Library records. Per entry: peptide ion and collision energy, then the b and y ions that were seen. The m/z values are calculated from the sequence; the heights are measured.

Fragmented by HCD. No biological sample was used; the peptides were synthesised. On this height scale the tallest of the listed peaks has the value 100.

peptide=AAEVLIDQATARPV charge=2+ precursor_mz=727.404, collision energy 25
215.139 = 100 (y2)
857.448 = 87 (y8)
970.532 = 77 (y9)
484.277 = 75 (b5)
371.193 = 66 (b4)
272.124 = 61 (b3)
1239.669 = 50 (b12)
1083.616 = 49 (y10)
543.325 = 33 (y5)
597.361 = 28 (b6)
371.240 = 27 (y3)
614.362 = 26 (y6)
742.421 = 23 (y7)
442.277 = 23 (y4)
143.081 = 18 (b2)
620.338 = 16 (b12^2)
911.483 = 10 (b9)
1182.684 = 8 (y11)
840.446 = 8 (b8)
712.388 = 6 (b7)
591.846 = 4 (y11^2)
542.311 = 4 (y10^2)
1012.531 = 4 (b10)
656.367 = 2 (y12^2)
485.769 = 2 (y9^2)
668.865 = 2 (b13^2)
1311.727 = 1 (y12)
429.227 = 1 (y8^2)

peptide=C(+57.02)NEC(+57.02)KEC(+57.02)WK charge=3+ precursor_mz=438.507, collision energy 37
147.113 = 100 (y1)
493.223 = 45 (y3)
622.265 = 37 (y4)
333.192 = 34 (y2)
404.123 = 21 (b3)
750.360 = 19 (y5)
275.081 = 13 (b2)

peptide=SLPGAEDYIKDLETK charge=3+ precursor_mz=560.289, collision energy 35
691.346 = 100 (y12^2)
248.160 = 83 (y2)
739.872 = 79 (y13^2)
201.123 = 68 (b2)
147.113 = 65 (y1)
733.409 = 60 (y6)
605.314 = 48 (y5)
846.493 = 29 (y7)
1009.556 = 20 (y8)
662.835 = 20 (y11^2)
490.287 = 19 (y4)
562.795 = 17 (y9^2)
1124.583 = 17 (y9)
505.282 = 16 (y8^2)
627.317 = 8 (y10^2)

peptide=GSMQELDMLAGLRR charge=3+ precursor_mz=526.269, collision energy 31
587.324 = 100 (y10^2)
651.353 = 95 (y11^2)
522.803 = 45 (y9^2)
716.874 = 34 (y12^2)
408.747 = 28 (y7^2)
466.261 = 18 (y8^2)
175.119 = 9 (y1)
145.061 = 6 (b2)
276.101 = 2 (b3)
760.390 = 2 (y13^2)
343.227 = 2 (y6^2)
816.487 = 2 (y7)
286.685 = 1 (y5^2)
404.160 = 1 (b4)
572.363 = 1 (y5)
533.202 = 1 (b5)
444.304 = 1 (y3)

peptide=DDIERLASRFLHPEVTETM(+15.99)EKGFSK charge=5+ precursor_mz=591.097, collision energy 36
727.381 = 100 (b12^2)
500.241 = 52 (y13^3)
147.113 = 22 (y1)
560.622 = 21 (b14^3)
658.852 = 18 (b11^2)
438.235 = 16 (y4)
636.811 = 14 (y11^2)
587.276 = 13 (y10^2)
234.145 = 10 (y2)
472.231 = 9 (y8^2)
670.341 = 9 (b17^3)
593.644 = 7 (b15^3)
701.332 = 6 (y12^2)
566.330 = 6 (y5)
695.372 = 5 (y6)
528.775 = 5 (b9^2)
840.429 = 5 (b14^2)
602.309 = 5 (b10^2)
485.256 = 4 (b12^3)
627.327 = 4 (b16^3)
536.753 = 3 (y9^2)
749.858 = 3 (y13^2)
231.061 = 3 (b2)
889.963 = 3 (b15^2)
421.707 = 2 (y7^2)
381.213 = 2 (y3)
704.024 = 2 (b18^3)
283.668 = 2 (y5^2)
1005.008 = 2 (b17^2)
940.487 = 2 (b16^2)
943.455 = 2 (y8)
344.145 = 2 (b3)
629.289 = 1 (b5)
1173.546 = 1 (y10)
842.408 = 1 (y7)
517.607 = 1 (b13^3)
1072.498 = 1 (y9)
1055.532 = 1 (b18^2)
348.190 = 1 (y6^2)

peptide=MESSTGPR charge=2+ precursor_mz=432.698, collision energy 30
604.305 = 100 (y6)
733.348 = 48 (y7)
175.119 = 24 (y1)
261.090 = 21 (b2)
517.273 = 13 (y5)
430.241 = 10 (y4)
272.172 = 4 (y2)
329.193 = 4 (y3)

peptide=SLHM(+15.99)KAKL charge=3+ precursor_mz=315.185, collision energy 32
132.102 = 100 (y1)
260.197 = 86 (y2)
372.215 = 61 (y6^2)
459.329 = 52 (y4)
338.182 = 40 (b3)
606.364 = 34 (y5)
201.123 = 27 (b2)

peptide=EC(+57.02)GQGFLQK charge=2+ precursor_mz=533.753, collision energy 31
777.425 = 100 (y7)
592.345 = 78 (y5)
147.113 = 52 (y1)
388.255 = 33 (y3)
275.171 = 26 (y2)
290.081 = 16 (b2)
535.324 = 13 (y4)
720.404 = 12 (y6)
937.456 = 10 (y8)
469.232 = 9 (y8^2)
389.216 = 2 (y7^2)
679.250 = 2 (b6)

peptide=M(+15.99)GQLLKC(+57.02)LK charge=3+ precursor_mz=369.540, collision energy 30
420.228 = 100 (y3)
548.323 = 64 (y4)
147.113 = 37 (y1)
331.207 = 29 (y5^2)
661.407 = 22 (y5)
480.289 = 20 (y8^2)
260.197 = 18 (y2)
274.665 = 14 (y4^2)
774.491 = 13 (y6)
387.749 = 12 (y6^2)
333.123 = 7 (b3)
205.064 = 2 (b2)
210.617 = 1 (y3^2)